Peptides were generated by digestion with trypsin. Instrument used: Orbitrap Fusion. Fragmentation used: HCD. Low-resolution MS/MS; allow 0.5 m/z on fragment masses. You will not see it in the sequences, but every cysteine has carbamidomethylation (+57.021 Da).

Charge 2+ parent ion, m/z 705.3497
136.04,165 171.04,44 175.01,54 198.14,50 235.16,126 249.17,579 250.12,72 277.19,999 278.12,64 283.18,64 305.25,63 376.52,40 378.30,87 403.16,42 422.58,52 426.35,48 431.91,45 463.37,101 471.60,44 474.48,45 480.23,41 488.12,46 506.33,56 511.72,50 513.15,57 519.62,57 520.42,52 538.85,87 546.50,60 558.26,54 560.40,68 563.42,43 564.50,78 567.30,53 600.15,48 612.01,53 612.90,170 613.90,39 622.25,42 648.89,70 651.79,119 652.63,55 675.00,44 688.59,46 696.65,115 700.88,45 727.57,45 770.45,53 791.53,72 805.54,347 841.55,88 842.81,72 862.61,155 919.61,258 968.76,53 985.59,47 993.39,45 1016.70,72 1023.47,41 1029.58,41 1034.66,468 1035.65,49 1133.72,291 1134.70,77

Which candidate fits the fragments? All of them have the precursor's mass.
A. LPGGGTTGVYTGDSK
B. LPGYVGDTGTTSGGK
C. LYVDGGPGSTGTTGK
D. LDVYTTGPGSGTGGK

Answer C: LYVDGGPGSTGTTGK.

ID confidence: 99%
Matched peaks:
mz,ion
305.25,y3
463.37,y5
564.50,y6
805.54,y9
862.61,y10
431.91,y10++
919.61,y11
1034.66,y12
1133.72,y13
277.19,b2
376.52,b3
546.50,y6-H2O
1016.70,y12-H2O
249.17,a2
696.65,precursor-H2O++
136.04,imm Y
1035.65,y12 13C
1134.70,y13 13C